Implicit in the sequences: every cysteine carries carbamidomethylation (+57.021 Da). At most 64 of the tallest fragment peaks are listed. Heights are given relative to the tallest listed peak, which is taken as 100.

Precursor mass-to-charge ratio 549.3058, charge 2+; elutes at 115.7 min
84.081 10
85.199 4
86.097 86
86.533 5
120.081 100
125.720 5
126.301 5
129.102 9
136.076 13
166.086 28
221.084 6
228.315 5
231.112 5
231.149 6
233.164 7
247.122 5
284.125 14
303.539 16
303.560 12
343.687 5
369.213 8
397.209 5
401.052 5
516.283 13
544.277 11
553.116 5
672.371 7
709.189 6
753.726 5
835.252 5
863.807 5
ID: KFPDALFIF (0.45)
Measured neutral mass: 1096.597 Da
Peak annotations:
84.081 10 K-NH3 immonium
85.199 4 ?
86.097 86 L/I immonium
86.533 5 ?
120.081 100 F immonium
125.720 5 ?
126.301 5 ?
129.102 9 ?
136.076 13 ?
166.086 28 y1+
221.084 6 ?
228.315 5 ?
231.112 5 ?
231.149 6 ?
233.164 7 ?
247.122 5 ?
284.125 14 int(PDA)
303.539 16 ?
303.560 12 ?
343.687 5 ?
369.213 8 ?
397.209 5 int(PDAL)
401.052 5 ?
516.283 13 ?
544.277 11 int(PDALF)
553.116 5 ?
672.371 7 b6+
709.189 6 ?
753.726 5 ?
835.252 5 ?
863.807 5 ?

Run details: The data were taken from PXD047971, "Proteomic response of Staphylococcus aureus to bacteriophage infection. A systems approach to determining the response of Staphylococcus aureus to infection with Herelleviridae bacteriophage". Taxon: Staphylococcus aureus. Sample conditions: strain: SA191REV (sequence type 239); material: cells; medium: LB. Peptides were generated by digestion with trypsin. Instrument used: Q Exactive HF.